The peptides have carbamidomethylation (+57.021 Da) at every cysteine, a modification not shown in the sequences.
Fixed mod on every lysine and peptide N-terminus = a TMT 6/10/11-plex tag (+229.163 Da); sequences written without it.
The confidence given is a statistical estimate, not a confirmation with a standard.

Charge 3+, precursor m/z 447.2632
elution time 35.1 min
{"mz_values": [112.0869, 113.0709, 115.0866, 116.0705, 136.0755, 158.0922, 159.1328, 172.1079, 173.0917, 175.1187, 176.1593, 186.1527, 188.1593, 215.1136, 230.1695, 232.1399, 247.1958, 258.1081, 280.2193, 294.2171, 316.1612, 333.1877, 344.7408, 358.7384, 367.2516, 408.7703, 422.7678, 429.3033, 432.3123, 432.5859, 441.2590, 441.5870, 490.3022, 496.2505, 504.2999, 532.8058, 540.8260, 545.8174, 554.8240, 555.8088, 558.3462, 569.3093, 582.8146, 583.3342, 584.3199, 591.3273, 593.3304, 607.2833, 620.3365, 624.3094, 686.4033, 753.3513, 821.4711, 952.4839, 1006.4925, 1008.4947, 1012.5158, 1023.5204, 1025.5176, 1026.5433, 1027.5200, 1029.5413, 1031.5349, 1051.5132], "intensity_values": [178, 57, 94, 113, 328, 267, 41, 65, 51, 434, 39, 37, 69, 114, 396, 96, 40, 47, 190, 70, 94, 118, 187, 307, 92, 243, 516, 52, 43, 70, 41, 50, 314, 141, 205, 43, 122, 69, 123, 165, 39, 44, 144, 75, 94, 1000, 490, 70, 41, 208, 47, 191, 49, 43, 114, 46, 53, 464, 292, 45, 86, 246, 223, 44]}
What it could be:
* KEQYTGR | almost certain, 99%
Calculated monoisotopic mass: 1338.7661 Da; Share of listed intensity explained: 41%; Backbone bonds with an ion: 6 of 6; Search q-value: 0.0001; Order not fixed by the main ion series: none
Ion assignments:
112.0869  immonium R-NH3
136.0755  immonium Y
158.0922  y1-NH3
175.1187  y1
215.1136  y2-NH3
230.1695  tag ion
232.1399  y2
294.2171  b1++
316.1612  y3-NH3
333.1877  y3
358.7384  b2++
422.7678  b3++
441.2590  parent-H2O+++
441.5870  parent-NH3+++
496.2505  y4
504.2999  b4++
545.8174  b5-H2O++
554.8240  b5++
583.3342  b6++
607.2833  y5-NH3
624.3094  y5
753.3513  y6

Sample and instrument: Sample species: Drosophila melanogaster. Sample details: material: embryos; time: 18-24 h after egg laying; extract: anti-HA immunoprecipitation; mixed conditions: BRWD3-HA IP and Oregon-R control IP, 3 replicates each. The digest was prepared with trypsin. The spectra come from Orbitrap Fusion, and fragmentation was by HCD.